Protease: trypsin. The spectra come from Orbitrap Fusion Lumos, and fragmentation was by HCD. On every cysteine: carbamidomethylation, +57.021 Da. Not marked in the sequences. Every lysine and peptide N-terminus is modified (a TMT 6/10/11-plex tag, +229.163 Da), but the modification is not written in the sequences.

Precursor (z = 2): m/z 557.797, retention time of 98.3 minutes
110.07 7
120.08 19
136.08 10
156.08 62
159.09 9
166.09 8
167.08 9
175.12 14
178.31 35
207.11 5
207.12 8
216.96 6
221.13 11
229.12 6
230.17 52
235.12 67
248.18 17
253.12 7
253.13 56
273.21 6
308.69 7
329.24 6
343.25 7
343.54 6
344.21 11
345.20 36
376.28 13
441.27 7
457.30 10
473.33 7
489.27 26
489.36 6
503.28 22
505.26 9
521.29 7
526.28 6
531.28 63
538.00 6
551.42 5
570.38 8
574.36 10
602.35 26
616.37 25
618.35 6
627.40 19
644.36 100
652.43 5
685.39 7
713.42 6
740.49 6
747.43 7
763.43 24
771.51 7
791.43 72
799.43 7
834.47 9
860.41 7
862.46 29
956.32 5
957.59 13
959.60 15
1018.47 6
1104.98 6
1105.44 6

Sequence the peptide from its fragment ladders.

Taking the precursor at m/z 557.797 with its charge of 2+, we get a neutral mass of 1113.579 Da.

The b-ion series, read from the N-terminus, with a start of 1.007 (one proton):
b1 345.20: +344.19 = D with the terminal +229.16
b2 531.28: +186.08 = W
b3 644.36: +113.08 = L/I
b4 791.43: +147.07 = F
b5 862.46: +71.03 = A
Remainder from the last b ion to MH+ minus water: 234.12 = a gap consistent with A + Y, or F + S, or H + P

From these steps alone: DWLFA[234.12 Da]. L = Leu or Ile.

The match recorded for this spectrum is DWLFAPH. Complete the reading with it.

234.12 Da is PH, whose residues add up to 234.112.
Its calculated mass is 1113.581 Da, and the precursor gives 1113.579.

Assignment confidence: confident
Fragment assignments:
| m/z | ion |
|---|---|
| 110.07 | Imm-H |
| 120.08 | Imm-F |
| 156.08 | y1 |
| 159.09 | Imm-W |
| 230.17 | whole tag |
| 235.12 | y2-H2O |
| 253.13 | y2 |
| 345.20 | b1 |
| 503.28 | a2 |
| 531.28 | b2 |
| 616.37 | a3 |
| 644.36 | b3 |
| 763.43 | a4 |
| 791.43 | b4 |
| 834.47 | a5 |
| 862.46 | b5 |